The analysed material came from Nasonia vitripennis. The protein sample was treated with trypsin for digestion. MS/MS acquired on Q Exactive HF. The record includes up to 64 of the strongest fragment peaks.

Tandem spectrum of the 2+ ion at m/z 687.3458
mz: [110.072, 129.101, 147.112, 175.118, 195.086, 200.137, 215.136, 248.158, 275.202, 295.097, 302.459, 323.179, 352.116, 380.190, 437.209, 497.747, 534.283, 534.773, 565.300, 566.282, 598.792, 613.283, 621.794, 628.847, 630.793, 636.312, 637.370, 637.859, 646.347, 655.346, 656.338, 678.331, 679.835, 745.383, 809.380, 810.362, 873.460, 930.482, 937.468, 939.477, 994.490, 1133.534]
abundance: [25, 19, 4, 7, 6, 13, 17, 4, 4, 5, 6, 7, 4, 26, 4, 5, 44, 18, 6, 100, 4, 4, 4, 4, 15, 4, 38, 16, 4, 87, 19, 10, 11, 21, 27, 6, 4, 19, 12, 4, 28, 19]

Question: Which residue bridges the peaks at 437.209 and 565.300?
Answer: The separation is 128.091, consistent with lysine (K) at residue mass 128.095.

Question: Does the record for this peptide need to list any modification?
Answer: Yes. Modification(s): oxidation on M8.

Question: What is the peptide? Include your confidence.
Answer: IEHGKGEM(ox)TVTR
Confidence: high

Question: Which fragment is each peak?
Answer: 175.12 y1, 809.38 y7, 937.47 y8, 994.49 y9, 497.75 y9++, 566.28 y10++, 630.79 y11++, 380.19 b3, 437.21 b4, 565.30 b5, 621.79 y11-H2O++, 215.14 a2, 678.33 precursor-H2O++, 195.09 internal HG, 323.18 internal HGK, 110.07 imm. H

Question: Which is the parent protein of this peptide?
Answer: Electron transfer flavoprotein subunit beta (100114751, A0A7M7G9M9), residues 151 to 162.

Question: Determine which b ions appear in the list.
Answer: b3, b4 and b5.

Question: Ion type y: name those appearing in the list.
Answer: y1, y7, y8, y9, y10 and y11.

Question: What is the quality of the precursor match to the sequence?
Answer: m/z (calc) = 687.3457; error = +0.1 ppm.